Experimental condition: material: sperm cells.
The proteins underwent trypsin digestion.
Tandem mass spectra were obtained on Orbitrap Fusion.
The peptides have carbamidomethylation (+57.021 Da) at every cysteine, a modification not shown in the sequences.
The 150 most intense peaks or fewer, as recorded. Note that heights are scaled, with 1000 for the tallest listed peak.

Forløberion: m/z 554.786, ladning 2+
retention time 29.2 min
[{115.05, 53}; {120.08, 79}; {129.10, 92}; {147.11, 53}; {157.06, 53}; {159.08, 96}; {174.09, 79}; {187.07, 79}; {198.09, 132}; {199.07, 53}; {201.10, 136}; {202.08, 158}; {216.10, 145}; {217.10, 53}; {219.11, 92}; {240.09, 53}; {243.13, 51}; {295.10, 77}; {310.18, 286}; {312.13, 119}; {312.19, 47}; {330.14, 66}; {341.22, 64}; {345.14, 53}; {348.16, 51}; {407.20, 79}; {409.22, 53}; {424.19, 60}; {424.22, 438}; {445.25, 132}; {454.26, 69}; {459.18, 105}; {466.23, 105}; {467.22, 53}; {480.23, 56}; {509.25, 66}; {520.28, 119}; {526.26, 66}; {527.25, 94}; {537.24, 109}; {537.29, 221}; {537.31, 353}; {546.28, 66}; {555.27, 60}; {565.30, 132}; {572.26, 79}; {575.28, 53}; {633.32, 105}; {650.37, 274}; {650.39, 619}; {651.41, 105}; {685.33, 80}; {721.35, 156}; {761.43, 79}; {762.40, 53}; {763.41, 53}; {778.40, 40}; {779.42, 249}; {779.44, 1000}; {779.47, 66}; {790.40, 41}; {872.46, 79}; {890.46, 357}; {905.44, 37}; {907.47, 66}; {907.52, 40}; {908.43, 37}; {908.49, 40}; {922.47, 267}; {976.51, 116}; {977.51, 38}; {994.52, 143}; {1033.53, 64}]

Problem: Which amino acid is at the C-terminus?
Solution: K, lysine.

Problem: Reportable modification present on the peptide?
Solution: Modifications to report: none.

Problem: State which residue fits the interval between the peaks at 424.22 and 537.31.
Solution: Gap of 113.09 observed, consistent with residue mass 113.08 for leucine or isoleucine (L/I).

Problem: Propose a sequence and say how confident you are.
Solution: {"GGSQELLNYK": "very high, 99%"}

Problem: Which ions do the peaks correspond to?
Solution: b2 115.05 | y1-H2O 129.10 | y1 147.11 | b3 202.08 | internal SQ 216.10 | internal EL 243.13 | y2 310.18 | b4-H2O 312.13 | b4 330.14 | internal SQE 345.14 | y3-NH3 407.20 | y3 424.22 | y7-H2O²⁺ 445.25 | b5 459.18 | y4-NH3 520.28 | y4 537.31 | p-NH3²⁺ 546.28 | b6 572.26 | y5 650.39 | y6-H2O 761.43 | y6-NH3 762.40 | y6 779.44 | y7-NH3 890.46 | y7 907.47 | y8-H2O 976.51 | y8-H2O isotope 977.51 | y8 994.52 | y9-H2O 1033.53

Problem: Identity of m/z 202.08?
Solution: For m/z 202.08, the assignment is b3: the first 3 residues (GGS), charge 1+.

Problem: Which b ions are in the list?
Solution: b2, b3, b4, b5 and b6.

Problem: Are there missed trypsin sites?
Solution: None.

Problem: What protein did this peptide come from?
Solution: Semenogelin-2 (SEMG2, P0C7A5, Pongo pygmaeus), residues 101 to 110.